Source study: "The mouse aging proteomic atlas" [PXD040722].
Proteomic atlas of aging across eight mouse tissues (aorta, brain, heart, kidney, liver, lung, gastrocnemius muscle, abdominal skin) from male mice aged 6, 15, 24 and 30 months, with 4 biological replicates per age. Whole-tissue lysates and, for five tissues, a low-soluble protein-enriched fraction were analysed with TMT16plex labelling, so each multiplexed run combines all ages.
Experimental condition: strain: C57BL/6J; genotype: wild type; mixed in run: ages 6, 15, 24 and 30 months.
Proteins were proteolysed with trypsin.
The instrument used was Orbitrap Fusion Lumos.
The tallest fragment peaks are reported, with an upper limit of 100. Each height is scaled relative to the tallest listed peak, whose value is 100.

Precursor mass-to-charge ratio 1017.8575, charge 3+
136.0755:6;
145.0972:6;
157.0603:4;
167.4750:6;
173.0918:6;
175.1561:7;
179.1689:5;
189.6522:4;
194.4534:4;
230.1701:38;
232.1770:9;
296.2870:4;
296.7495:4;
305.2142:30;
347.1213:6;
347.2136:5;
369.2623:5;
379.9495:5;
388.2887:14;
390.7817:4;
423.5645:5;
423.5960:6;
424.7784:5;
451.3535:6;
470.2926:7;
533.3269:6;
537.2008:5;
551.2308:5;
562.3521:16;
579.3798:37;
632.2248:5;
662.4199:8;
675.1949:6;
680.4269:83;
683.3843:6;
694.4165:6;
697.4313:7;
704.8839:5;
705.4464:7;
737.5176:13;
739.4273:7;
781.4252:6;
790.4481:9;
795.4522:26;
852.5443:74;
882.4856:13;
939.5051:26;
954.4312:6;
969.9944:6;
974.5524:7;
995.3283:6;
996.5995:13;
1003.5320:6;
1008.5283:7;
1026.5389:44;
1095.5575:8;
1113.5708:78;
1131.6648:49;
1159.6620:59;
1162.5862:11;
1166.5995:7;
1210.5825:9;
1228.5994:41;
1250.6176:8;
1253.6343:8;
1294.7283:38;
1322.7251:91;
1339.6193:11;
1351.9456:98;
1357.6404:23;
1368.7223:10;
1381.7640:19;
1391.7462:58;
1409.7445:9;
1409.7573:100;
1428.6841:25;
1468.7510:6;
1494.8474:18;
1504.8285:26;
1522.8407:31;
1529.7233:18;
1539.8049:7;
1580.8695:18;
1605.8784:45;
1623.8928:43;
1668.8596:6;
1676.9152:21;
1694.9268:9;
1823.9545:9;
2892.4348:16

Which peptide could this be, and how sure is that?
[TMTpro]-K[TMTpro]DSGYYSLTAEN[Deamidated]SSGSDTQK[TMTpro], probability 0.99

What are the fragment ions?
136.0755 is imm. Y; 145.0972 is int TA-CO; 173.0918 is int TA; 305.2142 is intact tag; 347.1213 is int N[Deamidated]SSG; 369.2623 is b(1)(2+); 470.2926 is b(3)(2+); 562.3521 is y(2)-NH3; 579.3798 is y(2); 662.4199 is y(3)-H2O; 680.4269 is y(3); 737.5176 is b(1); 795.4522 is y(4); 852.5443 is b(2); 882.4856 is y(5); 939.5051 is y(6); 969.9944 is b(12)(2+); 996.5995 is b(4); 1008.5283 is y(7)-H2O; 1026.5389 is y(7); 1095.5575 is y(8)-H2O; 1113.5708 is y(8); 1131.6648 is a(5); 1159.6620 is b(5); 1210.5825 is y(9)-H2O; 1228.5994 is y(9); 1294.7283 is a(6); 1322.7251 is b(6); 1339.6193 is y(10)-H2O; 1357.6404 is y(10); 1381.7640 is a(7); 1391.7462 is b(7)-H2O; 1409.7573 is b(7); 1428.6841 is y(11); 1494.8474 is a(8); 1504.8285 is b(8)-H2O; 1522.8407 is b(8); 1529.7233 is y(12); 1605.8784 is b(9)-H2O; 1623.8928 is b(9); 1676.9152 is b(10)-H2O; 1694.9268 is b(10); 1823.9545 is b(11)

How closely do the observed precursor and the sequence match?
The calculated value is m/z 1017.8573, and the resulting error is +0.2 ppm.

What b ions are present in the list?
b1, b2, b3, b4, b5, b6, b7, b8, b9, b10, b11 and b12.